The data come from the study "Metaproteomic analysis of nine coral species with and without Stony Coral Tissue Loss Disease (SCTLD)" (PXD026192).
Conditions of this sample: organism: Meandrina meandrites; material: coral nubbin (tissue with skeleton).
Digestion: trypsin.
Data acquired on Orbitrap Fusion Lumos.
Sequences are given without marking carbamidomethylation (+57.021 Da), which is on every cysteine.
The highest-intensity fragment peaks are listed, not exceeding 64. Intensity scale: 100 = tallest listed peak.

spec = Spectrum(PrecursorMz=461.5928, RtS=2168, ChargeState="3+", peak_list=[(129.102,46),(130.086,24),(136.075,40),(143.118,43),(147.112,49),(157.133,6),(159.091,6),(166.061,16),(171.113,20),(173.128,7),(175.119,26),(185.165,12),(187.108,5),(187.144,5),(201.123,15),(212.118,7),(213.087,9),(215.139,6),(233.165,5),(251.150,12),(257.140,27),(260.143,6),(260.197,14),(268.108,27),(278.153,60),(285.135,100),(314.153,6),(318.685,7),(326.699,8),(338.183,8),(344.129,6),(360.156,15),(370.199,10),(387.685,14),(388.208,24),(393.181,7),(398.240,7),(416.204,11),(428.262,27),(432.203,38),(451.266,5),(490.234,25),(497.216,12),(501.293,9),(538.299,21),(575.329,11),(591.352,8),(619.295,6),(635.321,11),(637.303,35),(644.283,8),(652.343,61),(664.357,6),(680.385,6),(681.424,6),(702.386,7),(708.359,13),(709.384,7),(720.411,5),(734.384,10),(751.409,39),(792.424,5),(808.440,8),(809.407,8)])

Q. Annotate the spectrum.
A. 147.112 y1+ +K | 260.197 y2+ +I | 591.352 y5+ +MTV | 251.150 b2+ +LH | 388.208 b3+ +H | 501.293 b4+ +L | 664.357 b5+ +Y | 792.424 b6+ +Q | 129.102 y1-H2O+ | 130.086 y1-NH3+ | 702.386 y6-NH3+ | 370.199 b3-H2O+ | 136.075 immonium Y

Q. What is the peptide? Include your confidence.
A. LHHLYQMTVIK
Probability correct: 0.99
Could also be: n/a

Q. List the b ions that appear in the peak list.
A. b2, b3, b4, b5 and b6.

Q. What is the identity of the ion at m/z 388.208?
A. m/z 388.208 represents b3+, namely the first 3 residues (LHH), charge 1+.